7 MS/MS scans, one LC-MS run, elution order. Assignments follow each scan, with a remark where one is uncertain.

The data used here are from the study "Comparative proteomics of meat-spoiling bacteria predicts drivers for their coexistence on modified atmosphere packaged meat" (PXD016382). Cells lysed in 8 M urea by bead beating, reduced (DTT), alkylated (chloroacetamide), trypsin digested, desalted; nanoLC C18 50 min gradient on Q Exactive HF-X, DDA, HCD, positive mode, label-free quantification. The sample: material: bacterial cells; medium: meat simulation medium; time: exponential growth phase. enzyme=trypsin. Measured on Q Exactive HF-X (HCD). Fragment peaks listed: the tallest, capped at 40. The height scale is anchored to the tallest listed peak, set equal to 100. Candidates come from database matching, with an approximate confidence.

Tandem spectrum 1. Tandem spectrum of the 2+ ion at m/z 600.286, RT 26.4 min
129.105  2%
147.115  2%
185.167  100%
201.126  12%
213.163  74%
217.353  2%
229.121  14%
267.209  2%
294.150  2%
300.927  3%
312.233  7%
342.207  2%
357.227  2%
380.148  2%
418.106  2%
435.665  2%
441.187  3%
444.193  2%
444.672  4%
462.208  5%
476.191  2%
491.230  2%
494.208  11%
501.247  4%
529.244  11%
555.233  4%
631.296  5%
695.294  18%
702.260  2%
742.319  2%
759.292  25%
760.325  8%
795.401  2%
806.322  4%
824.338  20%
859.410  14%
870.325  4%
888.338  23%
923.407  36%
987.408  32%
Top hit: VIVEGM[Oxidation]NMM[Dioxidation]K
Match probability: 0.45
Competing matches: VIVEGM[Oxidation]NM[Dioxidation]MK (0.40)
Species: Carnobacterium maltaromaticum
Labelled peaks for the leading candidate:
129.105  2% y1-18
147.115  2% y1
185.167  100% a2
201.126  12% internal-VE-28
213.163  74% b2
217.353  2% none
229.121  14% internal-VE
267.209  2% none
294.150  2% none
300.927  3% none
312.233  7% b3
342.207  2% internal-IVE
357.227  2% none
380.148  2% y6^2
418.106  2% none
435.665  2% y7-18^2
441.187  3% y3
444.193  2% none
444.672  4% y7^2
462.208  5% y8-64^2
476.191  2% none
491.230  2% none
494.208  11% y8^2
501.247  4% none
529.244  11% none
555.233  4% y4
631.296  5% none
695.294  18% y6-64
702.260  2% none
742.319  2% none
759.292  25% y6
760.325  8% none
795.401  2% none
806.322  4% none
824.338  20% y7-64
859.410  14% none
870.325  4% y7-18
888.338  23% y7
923.407  36% y8-64
987.408  32% y8

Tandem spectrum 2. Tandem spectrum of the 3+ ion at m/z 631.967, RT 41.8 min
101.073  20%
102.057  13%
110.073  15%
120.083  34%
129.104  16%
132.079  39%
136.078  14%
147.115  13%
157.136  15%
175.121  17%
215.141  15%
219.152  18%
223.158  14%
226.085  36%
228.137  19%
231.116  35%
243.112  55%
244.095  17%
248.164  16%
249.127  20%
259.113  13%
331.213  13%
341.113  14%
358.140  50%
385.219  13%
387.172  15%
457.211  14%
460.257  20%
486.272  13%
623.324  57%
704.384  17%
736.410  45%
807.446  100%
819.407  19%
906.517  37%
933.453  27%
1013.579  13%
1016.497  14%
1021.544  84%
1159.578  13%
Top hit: EFQENEALNN[Deamidated]AFTHTK
Match probability: 0.85
Bonds covered: 7 of 15
Species: Carnobacterium maltaromaticum
Labelled peaks:
101.073  20% imm(Q)
102.057  13% a1
110.073  15% imm(H)
120.083  34% imm(F)
129.104  16% y1-18
132.079  39% none
136.078  14% none
147.115  13% y1
157.136  15% none
175.121  17% none
215.141  15% none
219.152  18% none
223.158  14% none
226.085  36% none
228.137  19% none
231.116  35% none
243.112  55% none
244.095  17% none
248.164  16% y2
249.127  20% a2
259.113  13% b2-18
331.213  13% none
341.113  14% none
358.140  50% none
385.219  13% y3
387.172  15% b3-18
457.211  14% none
460.257  20% none
486.272  13% y4
623.324  57% none
704.384  17% y6
736.410  45% none
807.446  100% none
819.407  19% y7
906.517  37% none
933.453  27% y8
1013.579  13% none
1016.497  14% none
1021.544  84% none
1159.578  13% none

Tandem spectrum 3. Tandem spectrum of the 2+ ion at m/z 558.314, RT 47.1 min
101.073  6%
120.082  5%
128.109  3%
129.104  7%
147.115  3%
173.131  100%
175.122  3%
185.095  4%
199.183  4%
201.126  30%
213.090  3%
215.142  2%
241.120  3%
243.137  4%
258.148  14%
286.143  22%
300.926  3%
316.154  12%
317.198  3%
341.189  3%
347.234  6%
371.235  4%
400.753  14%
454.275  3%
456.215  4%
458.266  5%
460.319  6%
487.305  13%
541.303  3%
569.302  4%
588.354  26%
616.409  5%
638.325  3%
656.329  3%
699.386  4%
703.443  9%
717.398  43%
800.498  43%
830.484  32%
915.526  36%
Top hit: N[Deamidated]GIIETGLAAR
Match probability: 0.98
Bonds covered: 6 of 10
Species: Carnobacterium maltaromaticum
Labelled peaks:
101.073  6% none
120.082  5% none
128.109  3% none
129.104  7% none
147.115  3% none
173.131  100% none
175.122  3% y1
185.095  4% none
199.183  4% none
201.126  30% none
213.090  3% none
215.142  2% none
241.120  3% none
243.137  4% none
258.148  14% a3
286.143  22% b3
300.926  3% none
316.154  12% none
317.198  3% y3
341.189  3% none
347.234  6% none
371.235  4% none
400.753  14% none
454.275  3% none
456.215  4% none
458.266  5% none
460.319  6% none
487.305  13% y5
541.303  3% none
569.302  4% none
588.354  26% y6
616.409  5% none
638.325  3% none
656.329  3% none
699.386  4% y7-18
703.443  9% none
717.398  43% y7
800.498  43% none
830.484  32% y8
915.526  36% none

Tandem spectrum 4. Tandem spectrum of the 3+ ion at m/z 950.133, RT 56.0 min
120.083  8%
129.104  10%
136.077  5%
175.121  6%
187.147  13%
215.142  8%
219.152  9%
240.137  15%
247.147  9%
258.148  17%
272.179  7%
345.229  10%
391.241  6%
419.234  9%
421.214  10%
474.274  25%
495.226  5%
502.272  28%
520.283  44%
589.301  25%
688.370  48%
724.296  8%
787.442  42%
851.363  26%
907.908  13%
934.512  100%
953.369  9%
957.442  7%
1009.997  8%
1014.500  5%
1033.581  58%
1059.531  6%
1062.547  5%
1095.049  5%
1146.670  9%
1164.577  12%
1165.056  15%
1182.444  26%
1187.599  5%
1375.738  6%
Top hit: EKYVPDGGPAGGDGGDGGDIVFVVDEGLR via the M+1 peak
Match probability: 0.99
Bonds covered: 14 of 28
Species: Carnobacterium maltaromaticum
Labelled peaks:
120.083  8% imm(F)
129.104  10% none
136.077  5% imm(Y)
175.121  6% y1
187.147  13% none
215.142  8% none
219.152  9% internal-VF-28
240.137  15% b2-18
247.147  9% internal-VF
258.148  17% b2
272.179  7% none
345.229  10% y3
391.241  6% internal-KYV
419.234  9% none
421.214  10% b3
474.274  25% y4
495.226  5% internal-PDGGPA
502.272  28% b4-18
520.283  44% b4
589.301  25% y5
688.370  48% y6
724.296  8% none
787.442  42% y7
851.363  26% b19^2
907.908  13% b20^2
934.512  100% y8
953.369  9% none
957.442  7% b21^2
1009.997  8% none
1014.500  5% b10
1033.581  58% y9
1059.531  6% none
1062.547  5% none
1095.049  5% none
1146.670  9% y10
1164.577  12% none
1165.056  15% none
1182.444  26% none
1187.599  5% none
1375.738  6% y13

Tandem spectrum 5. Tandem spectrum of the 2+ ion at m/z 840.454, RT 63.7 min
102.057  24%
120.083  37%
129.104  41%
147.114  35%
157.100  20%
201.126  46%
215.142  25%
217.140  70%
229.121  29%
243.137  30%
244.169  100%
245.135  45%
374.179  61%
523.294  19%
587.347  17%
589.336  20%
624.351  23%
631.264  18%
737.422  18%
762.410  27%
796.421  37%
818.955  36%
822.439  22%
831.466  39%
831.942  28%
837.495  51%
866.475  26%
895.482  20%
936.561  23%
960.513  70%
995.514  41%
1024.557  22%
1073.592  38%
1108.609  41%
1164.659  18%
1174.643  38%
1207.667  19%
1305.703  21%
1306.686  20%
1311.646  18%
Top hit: [Carbamyl]-LTEEDLVHILTEPK
Match probability: 0.85
Bonds covered: 7 of 13
Species: Carnobacterium maltaromaticum
Labelled peaks:
102.057  24% imm(E)
120.083  37% none
129.104  41% a1
147.114  35% y1
157.100  20% b1
201.126  46% none
215.142  25% none
217.140  70% none
229.121  29% none
243.137  30% none
244.169  100% y2
245.135  45% none
374.179  61% none
523.294  19% none
587.347  17% y5
589.336  20% none
624.351  23% none
631.264  18% b5
737.422  18% none
762.410  27% y13^2
796.421  37% none
818.955  36% none
822.439  22% none
831.466  39% none
831.942  28% precursor-17^2
837.495  51% y7
866.475  26% none
895.482  20% none
936.561  23% y8
960.513  70% none
995.514  41% none
1024.557  22% none
1073.592  38% none
1108.609  41% none
1164.659  18% none
1174.643  38% none
1207.667  19% none
1305.703  21% none
1306.686  20% none
1311.646  18% none

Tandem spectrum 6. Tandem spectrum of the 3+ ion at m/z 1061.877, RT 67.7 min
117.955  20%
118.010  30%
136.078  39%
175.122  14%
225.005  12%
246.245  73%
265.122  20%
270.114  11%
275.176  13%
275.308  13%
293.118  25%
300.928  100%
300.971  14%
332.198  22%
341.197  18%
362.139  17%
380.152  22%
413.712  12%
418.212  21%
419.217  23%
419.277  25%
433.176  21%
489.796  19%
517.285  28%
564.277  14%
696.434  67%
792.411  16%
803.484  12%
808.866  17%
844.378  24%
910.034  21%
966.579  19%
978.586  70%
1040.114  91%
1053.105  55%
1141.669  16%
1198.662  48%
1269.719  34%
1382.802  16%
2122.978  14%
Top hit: YESALSEMDQYLDAALLAGYPQVTIVHGK via the M+1 peak
Match probability: 0.90
Bonds covered: 9 of 28
Species: Carnobacterium maltaromaticum
Labelled peaks:
117.955  20% none
118.010  30% none
136.078  39% imm(Y)
175.122  14% none
225.005  12% none
246.245  73% none
265.122  20% a2
270.114  11% none
275.176  13% none
275.308  13% none
293.118  25% b2
300.928  100% none
300.971  14% none
332.198  22% none
341.197  18% y3
362.139  17% b3-18
380.152  22% b3
413.712  12% none
418.212  21% none
419.217  23% none
419.277  25% none
433.176  21% b4-18
489.796  19% y9^2
517.285  28% none
564.277  14% b5
696.434  67% none
792.411  16% none
803.484  12% none
808.866  17% none
844.378  24% none
910.034  21% none
966.579  19% none
978.586  70% y9
1040.114  91% none
1053.105  55% none
1141.669  16% y10
1198.662  48% y11
1269.719  34% y12
1382.802  16% y13
2122.978  14% none

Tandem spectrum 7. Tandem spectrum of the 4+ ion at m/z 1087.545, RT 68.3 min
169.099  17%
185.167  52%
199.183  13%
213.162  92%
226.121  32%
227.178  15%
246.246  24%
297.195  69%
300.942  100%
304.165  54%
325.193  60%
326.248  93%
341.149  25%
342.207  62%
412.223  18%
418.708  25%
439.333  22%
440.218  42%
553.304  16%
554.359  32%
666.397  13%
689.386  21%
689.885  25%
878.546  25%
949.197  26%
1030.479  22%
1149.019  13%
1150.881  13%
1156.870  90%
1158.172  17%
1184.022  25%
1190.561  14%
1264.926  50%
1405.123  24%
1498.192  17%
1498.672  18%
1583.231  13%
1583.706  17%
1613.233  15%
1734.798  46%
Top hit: VILLDPAGVPFTQSVAEELAEEEHLIFIC[Carbamidomethyl]GHYEGYDER via the M+1 peak
Match probability: 0.60
Labelled peaks:
169.099  17% internal-PA
185.167  52% a2
199.183  13% internal-IL-28
213.162  92% b2
226.121  32% internal-PAG
227.178  15% internal-IL
246.246  24% none
297.195  69% none
300.942  100% none
304.165  54% y2
325.193  60% internal-PAGV
326.248  93% b3
341.149  25% internal-DPAG
342.207  62% internal-LLD
412.223  18% none
418.708  25% none
439.333  22% b4
440.218  42% none
553.304  16% none
554.359  32% b5
666.397  13% none
689.386  21% none
689.885  25% none
878.546  25% b9
949.197  26% none
1030.479  22% none
1149.019  13% none
1150.881  13% none
1156.870  90% y29^3
1158.172  17% none
1184.022  25% y19^2
1190.561  14% none
1264.926  50% y33^3
1405.123  24% y23^2
1498.192  17% y25^2
1498.672  18% none
1583.231  13% none
1583.706  17% none
1613.233  15% none
1734.798  46% y29^2